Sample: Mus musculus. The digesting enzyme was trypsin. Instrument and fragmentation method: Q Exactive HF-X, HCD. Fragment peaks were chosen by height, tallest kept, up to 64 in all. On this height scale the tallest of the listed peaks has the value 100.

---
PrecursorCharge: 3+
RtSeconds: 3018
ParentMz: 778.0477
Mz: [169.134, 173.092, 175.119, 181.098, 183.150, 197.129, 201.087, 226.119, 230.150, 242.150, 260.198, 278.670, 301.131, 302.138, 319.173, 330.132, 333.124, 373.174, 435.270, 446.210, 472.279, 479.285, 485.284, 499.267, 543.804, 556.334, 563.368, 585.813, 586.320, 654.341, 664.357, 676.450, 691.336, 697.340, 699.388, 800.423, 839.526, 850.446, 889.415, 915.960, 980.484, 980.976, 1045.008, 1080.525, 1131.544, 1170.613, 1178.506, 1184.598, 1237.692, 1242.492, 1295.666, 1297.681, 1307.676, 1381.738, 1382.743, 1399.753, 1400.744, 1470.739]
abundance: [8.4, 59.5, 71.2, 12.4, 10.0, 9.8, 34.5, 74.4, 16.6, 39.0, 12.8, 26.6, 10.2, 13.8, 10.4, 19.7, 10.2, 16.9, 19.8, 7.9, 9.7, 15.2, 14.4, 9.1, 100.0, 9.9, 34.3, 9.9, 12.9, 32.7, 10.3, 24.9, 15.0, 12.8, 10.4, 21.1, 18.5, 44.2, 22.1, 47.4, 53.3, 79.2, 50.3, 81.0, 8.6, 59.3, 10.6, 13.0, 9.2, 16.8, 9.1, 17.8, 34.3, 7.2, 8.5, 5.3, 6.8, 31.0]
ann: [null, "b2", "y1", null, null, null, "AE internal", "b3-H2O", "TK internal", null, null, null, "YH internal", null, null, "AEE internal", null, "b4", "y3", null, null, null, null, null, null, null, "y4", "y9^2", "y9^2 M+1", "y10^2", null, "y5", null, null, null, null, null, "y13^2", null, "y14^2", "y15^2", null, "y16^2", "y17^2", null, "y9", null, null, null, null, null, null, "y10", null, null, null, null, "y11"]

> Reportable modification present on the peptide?
No, there is none to report.

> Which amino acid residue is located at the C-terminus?
It is arginine (R).

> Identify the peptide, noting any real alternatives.
ATAEEMTKYHSDEYIKFLR, 99%